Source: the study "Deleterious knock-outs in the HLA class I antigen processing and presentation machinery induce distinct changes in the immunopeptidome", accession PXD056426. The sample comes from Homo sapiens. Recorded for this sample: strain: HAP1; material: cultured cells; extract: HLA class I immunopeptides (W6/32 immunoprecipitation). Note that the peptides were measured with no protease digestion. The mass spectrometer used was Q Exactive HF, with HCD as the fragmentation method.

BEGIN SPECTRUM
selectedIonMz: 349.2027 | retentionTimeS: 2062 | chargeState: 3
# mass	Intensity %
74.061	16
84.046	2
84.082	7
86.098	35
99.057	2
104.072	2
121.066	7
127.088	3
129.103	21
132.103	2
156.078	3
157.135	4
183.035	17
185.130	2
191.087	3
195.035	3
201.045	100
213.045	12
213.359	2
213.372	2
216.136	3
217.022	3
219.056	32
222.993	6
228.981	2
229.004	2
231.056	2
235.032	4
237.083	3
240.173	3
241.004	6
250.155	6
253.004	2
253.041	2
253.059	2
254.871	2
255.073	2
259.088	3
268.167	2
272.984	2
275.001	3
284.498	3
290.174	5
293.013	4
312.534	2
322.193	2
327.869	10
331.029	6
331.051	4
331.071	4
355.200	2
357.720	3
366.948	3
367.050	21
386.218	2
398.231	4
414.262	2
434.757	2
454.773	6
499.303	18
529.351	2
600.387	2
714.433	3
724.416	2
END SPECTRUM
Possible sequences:
  M[Oxidation]AISKPRNL (confidence 99%)
Mods: oxidation on M1; Molecular formula: C44H80N14O13S; Theoretical neutral mass: 1044.5750 Da; Protein: Zinc finger protein 215 (ZNF215, Q9UL58); Neutral mass: 1044.586 Da; Residues the ladder does not order: M1-A2, S4-K5, P6-N8
Peak annotations: {"y1": 132.103, "y4": 499.303, "y4++": 250.155, "y6": 714.433, "y6++": 357.720, "y7++": 414.262, "b3-CH4SO": 268.167, "b4-CH4SO": 355.200, "a2": 191.087, "precursor-CH4SO+++": 327.869, "imm K-NH3": 84.082, "imm L/I": 86.098}